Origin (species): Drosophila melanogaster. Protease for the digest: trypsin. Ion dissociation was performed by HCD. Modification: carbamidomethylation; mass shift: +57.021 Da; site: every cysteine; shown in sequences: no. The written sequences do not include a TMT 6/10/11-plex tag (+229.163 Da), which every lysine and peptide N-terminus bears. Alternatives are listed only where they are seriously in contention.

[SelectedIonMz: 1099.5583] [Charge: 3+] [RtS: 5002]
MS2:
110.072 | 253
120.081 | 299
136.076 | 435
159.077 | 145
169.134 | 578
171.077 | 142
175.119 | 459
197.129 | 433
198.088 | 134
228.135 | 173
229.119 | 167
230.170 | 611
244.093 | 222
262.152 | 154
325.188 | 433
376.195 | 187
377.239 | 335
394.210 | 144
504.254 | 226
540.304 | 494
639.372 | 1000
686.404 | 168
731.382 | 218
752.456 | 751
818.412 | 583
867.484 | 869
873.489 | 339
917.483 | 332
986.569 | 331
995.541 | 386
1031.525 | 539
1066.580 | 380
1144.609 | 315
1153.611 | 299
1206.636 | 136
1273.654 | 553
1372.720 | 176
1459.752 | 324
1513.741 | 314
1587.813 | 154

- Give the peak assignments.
  F immonium: 120.081
Y immonium: 136.076
int(AS): 159.077
int(PV-CO): 169.134
y1: 175.119
int(PV): 197.129
int(VQ): 228.135
int(ID): 229.119
tag ion: 230.170
int(DQ): 244.093
y2: 262.152
int(PVQ): 325.188
y3: 376.195
b1: 377.239
y4: 504.254
b2: 540.304
b3: 639.372
y6: 731.382
b4: 752.456
y7: 818.412
b5: 867.484
y8: 917.483
b6: 995.541
y9: 1031.525
b7: 1066.580
y10: 1144.609
b8: 1153.611
b9-H2O: 1206.636
y11: 1273.654
y12: 1372.720
y13: 1459.752
b12: 1513.741
y14: 1587.813

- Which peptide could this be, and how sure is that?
  FYVIDQASASSDPVQSVELNVSNLQNSR
Assignment confidence: confident

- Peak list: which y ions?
  y1, y2, y3, y4, y6, y7, y8, y9, y10, y11, y12, y13 and y14.